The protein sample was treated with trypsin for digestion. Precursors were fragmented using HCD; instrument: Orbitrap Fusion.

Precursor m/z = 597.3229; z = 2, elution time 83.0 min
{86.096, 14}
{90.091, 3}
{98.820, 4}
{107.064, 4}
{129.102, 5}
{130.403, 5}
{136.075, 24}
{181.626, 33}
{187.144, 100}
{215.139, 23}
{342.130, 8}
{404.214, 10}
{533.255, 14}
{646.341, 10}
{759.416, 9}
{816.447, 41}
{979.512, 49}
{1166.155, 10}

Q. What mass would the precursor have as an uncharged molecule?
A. The neutral mass is 1192.631 Da, from (m/z − 1.00728) × 2.

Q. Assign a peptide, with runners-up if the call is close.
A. TLYGLIEEAGK
Probability: 0.99

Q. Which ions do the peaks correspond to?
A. {"86.096": "immonium L/I", "129.102": "y1-H2O", "136.075": "immonium Y", "187.144": "a2", "215.139": "b2", "404.214": "y4", "533.255": "y5", "646.341": "y6", "759.416": "y7", "816.447": "y8", "979.512": "y9"}

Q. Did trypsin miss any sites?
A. No missed sites.

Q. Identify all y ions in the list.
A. y4, y5, y6, y7, y8 and y9.